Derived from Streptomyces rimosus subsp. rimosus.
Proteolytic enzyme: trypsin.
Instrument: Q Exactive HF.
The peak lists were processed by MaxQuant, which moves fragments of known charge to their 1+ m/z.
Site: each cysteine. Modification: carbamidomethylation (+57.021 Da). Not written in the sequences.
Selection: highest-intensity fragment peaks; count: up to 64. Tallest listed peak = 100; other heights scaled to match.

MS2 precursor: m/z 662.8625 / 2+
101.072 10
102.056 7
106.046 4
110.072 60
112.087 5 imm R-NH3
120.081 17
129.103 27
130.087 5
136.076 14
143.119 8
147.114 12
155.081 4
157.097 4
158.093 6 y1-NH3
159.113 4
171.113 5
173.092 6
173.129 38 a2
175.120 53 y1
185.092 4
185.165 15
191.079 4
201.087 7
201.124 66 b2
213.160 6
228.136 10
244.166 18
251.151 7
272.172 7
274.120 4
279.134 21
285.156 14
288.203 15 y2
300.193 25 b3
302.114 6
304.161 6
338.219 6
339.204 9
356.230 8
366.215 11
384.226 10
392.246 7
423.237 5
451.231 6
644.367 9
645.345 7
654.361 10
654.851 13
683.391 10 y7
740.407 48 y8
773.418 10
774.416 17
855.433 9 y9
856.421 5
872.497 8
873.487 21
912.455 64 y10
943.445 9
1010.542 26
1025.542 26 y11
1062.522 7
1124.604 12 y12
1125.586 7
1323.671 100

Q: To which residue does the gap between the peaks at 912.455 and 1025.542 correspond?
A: Gap: 113.087 | Match: leucine or isoleucine (L/I) | Residue mass: 113.084

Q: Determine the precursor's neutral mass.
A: 1323.710 Da, found by subtracting 1.00728 from the m/z and multiplying the difference by 2.

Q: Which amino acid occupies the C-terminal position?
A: Residue: arginine (R).

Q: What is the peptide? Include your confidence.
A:
1. TVVIGDGPSGPGLR - 99%

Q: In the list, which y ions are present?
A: y1, y2, y7, y8, y9, y10, y11 and y12.

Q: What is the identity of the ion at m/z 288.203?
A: The signal at m/z 288.203 is annotated y2: the last 2 residues (LR), charge 1+.